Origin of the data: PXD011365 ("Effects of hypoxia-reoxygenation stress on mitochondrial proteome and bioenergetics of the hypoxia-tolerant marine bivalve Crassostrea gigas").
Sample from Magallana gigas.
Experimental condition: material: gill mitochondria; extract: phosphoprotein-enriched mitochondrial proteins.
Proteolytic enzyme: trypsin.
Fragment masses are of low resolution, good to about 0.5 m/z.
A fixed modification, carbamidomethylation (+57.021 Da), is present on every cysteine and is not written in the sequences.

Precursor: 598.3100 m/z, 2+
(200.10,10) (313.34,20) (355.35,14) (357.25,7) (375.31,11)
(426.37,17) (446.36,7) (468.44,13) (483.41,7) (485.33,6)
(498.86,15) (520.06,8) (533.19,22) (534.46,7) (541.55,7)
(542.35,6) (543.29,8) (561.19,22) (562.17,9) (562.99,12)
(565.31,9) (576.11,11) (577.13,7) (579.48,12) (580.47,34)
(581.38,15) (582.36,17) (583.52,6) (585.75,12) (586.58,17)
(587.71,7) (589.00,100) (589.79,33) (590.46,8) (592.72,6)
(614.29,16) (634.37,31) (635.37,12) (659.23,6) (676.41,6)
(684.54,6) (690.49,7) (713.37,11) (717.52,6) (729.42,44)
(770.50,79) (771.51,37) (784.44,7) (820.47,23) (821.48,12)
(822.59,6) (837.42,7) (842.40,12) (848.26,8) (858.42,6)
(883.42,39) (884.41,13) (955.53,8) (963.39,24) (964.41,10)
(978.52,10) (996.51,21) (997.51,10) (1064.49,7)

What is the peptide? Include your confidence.
AQIIGVEM(ox)YR
Assignment confidence: very strong

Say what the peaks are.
{"y3+": 485.33, "y4+": 614.29, "y5+": 713.37, "y5++": 357.25, "y6+": 770.50, "y7+": 883.42, "y8+": 996.51, "y8++": 498.86, "y9++": 562.99, "b2+": 200.10, "b3+": 313.34, "b4+": 426.37, "b5+": 483.41, "b6+": 582.36, "b8+": 858.42, "y8-H2O+": 978.52, "b6-NH3+": 565.31, "parent-H2O++": 589.00, "b6+ 13C": 583.52, "y6+ 13C": 771.51, "y7+ 13C": 884.41, "y8+ 13C": 997.51}

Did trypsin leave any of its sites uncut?
The peptide contains none.

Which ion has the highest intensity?
m/z 589.00 is parent-H2O++: the whole peptide after loss of water.

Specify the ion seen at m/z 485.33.
The ion at m/z 485.33 is y3+, corresponding to the last 3 residues (MYR), charge 1+.